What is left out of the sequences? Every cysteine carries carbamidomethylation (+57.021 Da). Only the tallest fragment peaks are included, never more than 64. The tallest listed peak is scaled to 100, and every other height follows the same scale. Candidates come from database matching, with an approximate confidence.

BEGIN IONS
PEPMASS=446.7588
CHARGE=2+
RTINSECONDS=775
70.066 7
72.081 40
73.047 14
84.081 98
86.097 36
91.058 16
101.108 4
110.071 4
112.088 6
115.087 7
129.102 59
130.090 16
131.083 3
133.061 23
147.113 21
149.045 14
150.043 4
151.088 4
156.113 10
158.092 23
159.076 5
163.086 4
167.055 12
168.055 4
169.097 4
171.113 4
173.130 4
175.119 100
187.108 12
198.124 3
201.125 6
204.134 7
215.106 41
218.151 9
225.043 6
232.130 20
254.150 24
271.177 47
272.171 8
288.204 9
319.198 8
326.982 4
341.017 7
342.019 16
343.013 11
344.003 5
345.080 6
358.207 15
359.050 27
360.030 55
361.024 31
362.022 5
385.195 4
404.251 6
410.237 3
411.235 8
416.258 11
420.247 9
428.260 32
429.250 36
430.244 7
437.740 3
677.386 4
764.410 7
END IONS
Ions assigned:
147.113  y1 +K
218.151  y2 +A
319.198  y3 +T
420.247  y4 +T
677.386  y7 +SGI
764.410  y8 +S
129.102  y1-H2O
201.125  y2-NH3
198.124  b2-H2O
101.108  a1
84.081  imm K-NH3
86.097  imm L/I
Putative peptide: KSSGITTAK
ID confidence: 0.90
Also possible: none
Calculated monoisotopic mass: 891.5025 Da | Share of listed intensity explained: 25% | Bond coverage: 6 of 8 | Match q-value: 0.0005 | Observed mass: 891.503 Da | Residues the ladder does not order: S3-I5

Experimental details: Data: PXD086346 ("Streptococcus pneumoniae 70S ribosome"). This one is from Streptococcus pneumoniae TIGR4. Sample details: strain: TIGR4; material: purified 70S ribosome; extract: in-gel trypsin digest, three gel slices. The proteins had been digested by trypsin. Analysis was carried out on Q Exactive HF.